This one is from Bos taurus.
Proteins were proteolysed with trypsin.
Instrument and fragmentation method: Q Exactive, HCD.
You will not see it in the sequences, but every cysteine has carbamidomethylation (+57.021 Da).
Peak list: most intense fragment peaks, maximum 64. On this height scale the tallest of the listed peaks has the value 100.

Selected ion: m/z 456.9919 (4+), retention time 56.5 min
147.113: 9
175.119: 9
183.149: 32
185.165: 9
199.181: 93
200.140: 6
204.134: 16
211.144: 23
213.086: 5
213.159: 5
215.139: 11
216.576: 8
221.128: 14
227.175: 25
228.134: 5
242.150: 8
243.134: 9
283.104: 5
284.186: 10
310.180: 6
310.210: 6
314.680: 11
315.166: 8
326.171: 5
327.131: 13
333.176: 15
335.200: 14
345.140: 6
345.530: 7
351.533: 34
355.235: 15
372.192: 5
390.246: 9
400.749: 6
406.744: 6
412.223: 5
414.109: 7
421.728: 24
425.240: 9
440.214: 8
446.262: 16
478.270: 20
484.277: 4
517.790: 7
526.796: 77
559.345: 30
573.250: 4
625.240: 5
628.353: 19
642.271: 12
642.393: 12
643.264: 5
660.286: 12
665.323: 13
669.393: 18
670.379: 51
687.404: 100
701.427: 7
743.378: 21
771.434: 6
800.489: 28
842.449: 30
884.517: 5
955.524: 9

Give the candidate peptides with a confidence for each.
ETNLDSLPLVDTHSKR (prob. 99%)

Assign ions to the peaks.
526.796 → y9++
351.533 → y9+++
842.449 → y7
421.728 → y7++
743.378 → y6
478.270 → y8++
628.353 → y5
327.131 → b3-H2O
642.271 → b6-H2O
660.286 → b6
314.680 → y5++
175.119 → y1
955.524 → y8
390.246 → y3
425.240 → internal-PLVD
440.214 → b4-H2O
517.790 → y9-H2O++
310.210 → internal-PLV
345.140 → b3
372.192 → y6++
213.086 → b2-H2O
573.250 → b5
Likely co-fragmented peptide: IIQLIEGK, 2+, precursor 457.29. Ions: y1 147.113, y2 204.134, b2 227.175, y3 333.176, b3 355.235, y4 446.262, y5 559.345, y6 687.404, y7 800.489